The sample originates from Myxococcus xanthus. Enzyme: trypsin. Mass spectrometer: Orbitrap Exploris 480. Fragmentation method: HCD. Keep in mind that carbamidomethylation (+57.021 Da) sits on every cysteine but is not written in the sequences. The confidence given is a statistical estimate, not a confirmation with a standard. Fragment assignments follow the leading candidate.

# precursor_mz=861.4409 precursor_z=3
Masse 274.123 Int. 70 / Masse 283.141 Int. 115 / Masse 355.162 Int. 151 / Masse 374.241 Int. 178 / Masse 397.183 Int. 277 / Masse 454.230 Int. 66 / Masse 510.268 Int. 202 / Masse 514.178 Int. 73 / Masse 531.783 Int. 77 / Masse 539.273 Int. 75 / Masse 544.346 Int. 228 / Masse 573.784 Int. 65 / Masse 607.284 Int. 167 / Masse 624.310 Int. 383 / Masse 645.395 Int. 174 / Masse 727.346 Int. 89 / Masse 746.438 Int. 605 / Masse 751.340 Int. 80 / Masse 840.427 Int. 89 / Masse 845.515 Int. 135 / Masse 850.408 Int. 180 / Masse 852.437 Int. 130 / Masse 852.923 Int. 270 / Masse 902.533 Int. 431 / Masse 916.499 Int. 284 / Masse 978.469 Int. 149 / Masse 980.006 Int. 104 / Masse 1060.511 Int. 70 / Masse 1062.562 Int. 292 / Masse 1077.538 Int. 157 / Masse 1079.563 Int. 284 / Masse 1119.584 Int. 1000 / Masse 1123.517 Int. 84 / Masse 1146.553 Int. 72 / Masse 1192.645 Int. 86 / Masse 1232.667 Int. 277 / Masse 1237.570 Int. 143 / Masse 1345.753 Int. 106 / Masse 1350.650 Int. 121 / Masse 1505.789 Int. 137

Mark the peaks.
374.241 y4; 544.346 y6; 645.395 y7; 746.438 y8; 845.515 y9; 902.533 y10; 1062.562 y11; 531.783 y11²⁺; 1119.584 y12; 1232.667 y13; 1345.753 y14; 1505.789 y15; 980.006 y19²⁺; 510.268 b5; 624.310 b6; 850.408 b8; 978.469 b9; 1077.538 b10; 1237.570 b11; 1350.650 b12; 607.284 b6-NH3; 1060.511 b10-NH3; 274.123 internal CL; 283.141 internal PNA; 355.162 internal PEQ; 397.183 internal NPNA; 454.230 internal PEQV; 727.346 internal PEQVCL

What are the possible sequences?
  INPNANPEQVCLLGCGVTTGLGAVK (99%)

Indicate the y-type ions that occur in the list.
y4, y6, y7, y8, y9, y10, y11, y12, y13, y14, y15 and y19.